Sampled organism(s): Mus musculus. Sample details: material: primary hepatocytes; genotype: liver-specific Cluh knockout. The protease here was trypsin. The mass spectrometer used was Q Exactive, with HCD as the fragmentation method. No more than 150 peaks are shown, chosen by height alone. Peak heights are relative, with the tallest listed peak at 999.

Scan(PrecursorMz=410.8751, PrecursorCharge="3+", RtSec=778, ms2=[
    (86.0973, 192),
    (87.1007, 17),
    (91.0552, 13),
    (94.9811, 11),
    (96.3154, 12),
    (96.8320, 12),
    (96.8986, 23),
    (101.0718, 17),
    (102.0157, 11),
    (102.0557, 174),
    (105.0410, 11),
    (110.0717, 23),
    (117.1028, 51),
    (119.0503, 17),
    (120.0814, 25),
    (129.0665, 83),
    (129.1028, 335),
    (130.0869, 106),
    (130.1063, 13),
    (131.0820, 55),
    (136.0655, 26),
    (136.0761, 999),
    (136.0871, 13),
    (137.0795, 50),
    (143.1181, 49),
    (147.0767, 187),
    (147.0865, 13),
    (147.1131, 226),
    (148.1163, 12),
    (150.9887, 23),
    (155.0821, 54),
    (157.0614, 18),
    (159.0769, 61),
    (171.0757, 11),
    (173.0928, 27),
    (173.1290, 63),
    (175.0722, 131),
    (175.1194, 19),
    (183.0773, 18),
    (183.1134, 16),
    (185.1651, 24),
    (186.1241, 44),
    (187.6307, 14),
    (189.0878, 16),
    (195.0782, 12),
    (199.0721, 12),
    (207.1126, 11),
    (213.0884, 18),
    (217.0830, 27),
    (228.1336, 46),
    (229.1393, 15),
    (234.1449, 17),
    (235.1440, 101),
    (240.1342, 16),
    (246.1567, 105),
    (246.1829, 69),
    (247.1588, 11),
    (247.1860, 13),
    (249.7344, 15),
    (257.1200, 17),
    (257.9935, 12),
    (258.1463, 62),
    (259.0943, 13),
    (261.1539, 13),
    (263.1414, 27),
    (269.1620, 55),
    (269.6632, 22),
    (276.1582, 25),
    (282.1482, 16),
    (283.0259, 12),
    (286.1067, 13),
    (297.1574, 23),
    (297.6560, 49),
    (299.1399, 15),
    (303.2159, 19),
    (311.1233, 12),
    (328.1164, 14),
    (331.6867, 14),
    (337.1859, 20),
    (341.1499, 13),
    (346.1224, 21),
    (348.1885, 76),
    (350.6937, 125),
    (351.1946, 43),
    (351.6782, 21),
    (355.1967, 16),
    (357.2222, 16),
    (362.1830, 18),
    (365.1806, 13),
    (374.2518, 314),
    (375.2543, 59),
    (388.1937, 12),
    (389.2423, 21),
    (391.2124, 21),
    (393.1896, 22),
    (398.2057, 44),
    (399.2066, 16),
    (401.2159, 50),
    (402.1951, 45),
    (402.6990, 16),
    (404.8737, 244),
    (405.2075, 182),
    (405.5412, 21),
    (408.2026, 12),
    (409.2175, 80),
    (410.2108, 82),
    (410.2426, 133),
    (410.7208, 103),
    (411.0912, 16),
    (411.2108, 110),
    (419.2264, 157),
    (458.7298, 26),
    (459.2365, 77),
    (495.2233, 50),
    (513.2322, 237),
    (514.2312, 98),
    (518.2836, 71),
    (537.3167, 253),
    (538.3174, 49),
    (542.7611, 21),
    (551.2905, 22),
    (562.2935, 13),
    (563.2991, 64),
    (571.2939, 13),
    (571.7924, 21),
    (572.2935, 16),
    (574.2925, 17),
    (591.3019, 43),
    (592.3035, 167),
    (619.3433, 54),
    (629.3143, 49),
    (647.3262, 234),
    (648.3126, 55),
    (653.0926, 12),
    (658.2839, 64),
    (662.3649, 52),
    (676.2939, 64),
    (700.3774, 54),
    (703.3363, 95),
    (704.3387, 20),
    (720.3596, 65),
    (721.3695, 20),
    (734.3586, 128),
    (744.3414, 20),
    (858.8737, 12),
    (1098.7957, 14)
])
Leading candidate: EGKTDYYARK (confidence 0.95)
Chemical formula: C54H83N15O18 | Theoretical neutral mass: 1229.6041 Da | Mass error: -0.5 ppm | Intensity explained: 48% | Protein match: Large ribosomal subunit protein uL18 (Rpl5, P47962) | Residues: 25-34 | Taxon: Mus musculus | Order not shown by the fragments: G2-K3
Fragment ions:
- 102.0557: a1
- 129.1028: y1-H2O
- 130.0869: y1-NH3
- 130.1063: y1-H2O isotope
- 136.0761: imm. Y
- 137.0795: imm. Y isotope
- 147.1131: y1
- 148.1163: y1 isotope
- 159.0769: a2
- 186.1241: int GK
- 187.6307: y3^2
- 189.0878: int TD-CO
- 199.0721: int TD-H2O
- 217.0830: int TD
- 257.1200: b5-H2O^2
- 269.1620: y4^2
- 269.6632: y4^2 isotope
- 297.1574: b3-H2O
- 303.2159: y2
- 350.6937: y5^2
- 351.1946: y5^2 isotope
- 357.2222: y3-NH3
- 374.2518: y3
- 375.2543: y3 isotope
- 391.2124: int YAR
- 398.2057: b4-H2O
- 399.2066: b4-H2O isotope
- 404.8737: parent-H2O^3
- 405.2075: parent-H2O^3 isotope
- 405.5412: parent-H2O^3 2nd isotope
- 408.2026: y6^2
- 458.7298: y7^2
- 513.2322: b5-H2O
- 514.2312: b5-H2O isotope
- 537.3167: y4
- 538.3174: y4 isotope
- 542.7611: b9^2
- 551.2905: y9^2
- 676.2939: b6-H2O
- 700.3774: y5